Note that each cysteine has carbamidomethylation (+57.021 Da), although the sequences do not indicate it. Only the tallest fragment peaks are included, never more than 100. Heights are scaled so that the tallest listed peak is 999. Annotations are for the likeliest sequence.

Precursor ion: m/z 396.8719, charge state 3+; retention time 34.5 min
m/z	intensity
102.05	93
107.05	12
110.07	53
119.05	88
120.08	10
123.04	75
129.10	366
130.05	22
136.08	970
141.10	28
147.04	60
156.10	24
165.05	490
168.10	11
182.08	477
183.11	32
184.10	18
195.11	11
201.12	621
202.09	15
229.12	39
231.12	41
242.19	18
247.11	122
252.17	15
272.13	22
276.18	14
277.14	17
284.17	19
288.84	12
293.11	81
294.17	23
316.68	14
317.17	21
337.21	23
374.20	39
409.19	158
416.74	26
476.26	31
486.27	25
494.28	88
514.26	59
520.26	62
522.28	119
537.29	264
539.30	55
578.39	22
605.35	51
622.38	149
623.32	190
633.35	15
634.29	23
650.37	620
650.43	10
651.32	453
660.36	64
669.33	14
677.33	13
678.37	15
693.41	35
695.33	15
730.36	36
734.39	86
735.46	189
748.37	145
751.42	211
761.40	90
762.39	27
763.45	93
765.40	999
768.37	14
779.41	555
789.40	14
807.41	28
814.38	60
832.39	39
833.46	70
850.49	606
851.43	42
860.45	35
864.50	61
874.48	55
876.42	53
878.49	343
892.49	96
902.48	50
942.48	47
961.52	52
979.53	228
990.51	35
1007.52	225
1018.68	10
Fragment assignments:
y1+ +Y 182.08
y5+ 695.33
y6+ +H 832.39
y8++ +LK 537.29
b2+ +DL 229.12
b5+ +KHR 650.37
b6+ +D 765.40
b7+ +L 878.49
b8+ +E 1007.52
y2-H2O+ 293.11
y5-H2O+ 677.33
y6-H2O+ 814.38
y7-H2O+ 942.48
b4-H2O+ 476.26
b5-NH3+ 633.35
b5-H2O++ 316.68
b5-NH3++ 317.17
b6-NH3+ 748.37
b6-H2O++ 374.20
b8-NH3+ 990.51
a2+ 201.12
a5+ 622.38
a7+ 850.49
a8+ 979.53
internal LK 242.19
internal RD 272.13
internal HR 294.17
internal HRD 409.19
internal RDLE 514.26
internal HRDL 522.28
imm. E 102.05
imm. H 110.07
imm. Y 136.08
Peptide call: DLKHRDLEY, 99%
Matched intensity: 59% | Backbone bonds with an ion: 8 of 8 | From protein: Fucose-1-phosphate guanylyltransferase (FPGT, O14772) | Neutral mass: 1187.594 Da | Residues the ladder does not order: none

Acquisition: The sample: organism: Homo sapiens infected with Mycobacterium bovis BCG; strain: THP-1; material: macrophage-like cells (PMA-differentiated); treatment: infection with BCG-GFP; extract: HLA class I-bound peptides (W6/32 immunoprecipitation); fraction: pooled even HPLC fractions. The workflow contained no protease digestion step. Measured on Orbitrap Fusion Lumos.